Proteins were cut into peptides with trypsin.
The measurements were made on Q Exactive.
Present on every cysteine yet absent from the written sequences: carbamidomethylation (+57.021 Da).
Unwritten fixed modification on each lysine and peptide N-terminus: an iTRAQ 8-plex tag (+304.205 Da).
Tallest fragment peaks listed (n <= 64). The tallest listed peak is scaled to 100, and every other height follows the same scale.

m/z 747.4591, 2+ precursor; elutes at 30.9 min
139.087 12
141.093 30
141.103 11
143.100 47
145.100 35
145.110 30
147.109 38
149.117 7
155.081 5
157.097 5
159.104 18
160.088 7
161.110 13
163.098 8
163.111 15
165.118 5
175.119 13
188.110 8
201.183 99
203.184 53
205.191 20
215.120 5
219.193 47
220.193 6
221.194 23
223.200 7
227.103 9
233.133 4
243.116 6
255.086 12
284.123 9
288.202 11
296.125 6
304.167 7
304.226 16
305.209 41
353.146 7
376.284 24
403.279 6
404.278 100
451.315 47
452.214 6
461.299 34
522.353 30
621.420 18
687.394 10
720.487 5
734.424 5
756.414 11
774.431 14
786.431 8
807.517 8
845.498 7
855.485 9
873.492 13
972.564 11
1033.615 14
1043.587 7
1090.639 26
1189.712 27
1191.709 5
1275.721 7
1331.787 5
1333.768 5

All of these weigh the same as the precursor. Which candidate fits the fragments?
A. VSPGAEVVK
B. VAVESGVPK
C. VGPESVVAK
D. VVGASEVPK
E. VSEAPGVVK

Choice C, VGPESVVAK.

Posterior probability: 99%
Assignments:
internal GPE	284.12
whole tag	305.21
a1	376.28
b1	404.28
y1	451.32
b2	461.30
y2	522.35
y3	621.42
b4	687.39
y4	720.49
b5-H2O	756.41
b5	774.43
y5	807.52
a6	845.50
b6-H2O	855.49
b6	873.49
b7	972.56
y7	1033.62
b8	1043.59
y8	1090.64